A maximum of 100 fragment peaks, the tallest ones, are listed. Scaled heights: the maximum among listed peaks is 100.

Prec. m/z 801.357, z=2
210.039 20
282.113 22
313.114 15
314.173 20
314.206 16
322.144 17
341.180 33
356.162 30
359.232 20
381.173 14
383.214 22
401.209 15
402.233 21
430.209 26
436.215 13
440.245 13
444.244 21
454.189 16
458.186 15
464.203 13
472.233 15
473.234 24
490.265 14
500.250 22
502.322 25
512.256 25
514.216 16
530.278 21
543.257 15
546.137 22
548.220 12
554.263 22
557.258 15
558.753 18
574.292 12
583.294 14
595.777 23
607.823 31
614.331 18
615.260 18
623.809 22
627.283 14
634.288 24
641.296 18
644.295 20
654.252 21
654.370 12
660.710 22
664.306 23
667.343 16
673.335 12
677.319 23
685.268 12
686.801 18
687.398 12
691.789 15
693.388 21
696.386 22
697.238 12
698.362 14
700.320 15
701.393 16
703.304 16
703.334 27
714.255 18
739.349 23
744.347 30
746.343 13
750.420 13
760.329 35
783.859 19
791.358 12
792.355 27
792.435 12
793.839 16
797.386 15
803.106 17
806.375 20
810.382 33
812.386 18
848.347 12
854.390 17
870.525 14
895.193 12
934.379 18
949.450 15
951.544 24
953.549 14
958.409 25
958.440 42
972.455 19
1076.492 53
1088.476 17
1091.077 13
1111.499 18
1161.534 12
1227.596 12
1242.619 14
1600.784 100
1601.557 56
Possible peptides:
- SVVDAGDPTFSGFATM, probability 45%
Neutral mass: 1600.699 Da
Ions assigned: y3+ at 322.144 | y7+ at 760.329 | y9+ at 958.440 | b4+ at 401.209 | b5+ at 472.233 | b7+ at 644.295 | b11+ at 1076.492 | a5+ at 444.244 | precursor-H2O++ at 792.355

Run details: Species sampled: Akkermansia muciniphila ATCC BAA-835. The study asks how glycans shape growth and protein expression of Akkermansia muciniphila, Bifidobacterium breve and Bifidobacterium longum in monoculture and pairwise co-culture. Cultures were grown anaerobically for 24 h in BHI base medium alone or with glucose + N-acetylglucosamine, mucin or arabinoxylan, with three biological replicates each, and analysed by label-free proteomics. Conditions of this sample: strain: ATCC BAA-835; treatment: monoculture; medium: BHI base medium; material: cell pellet; time: 24 h. Digest: trypsin. The instrument was timsTOF Pro.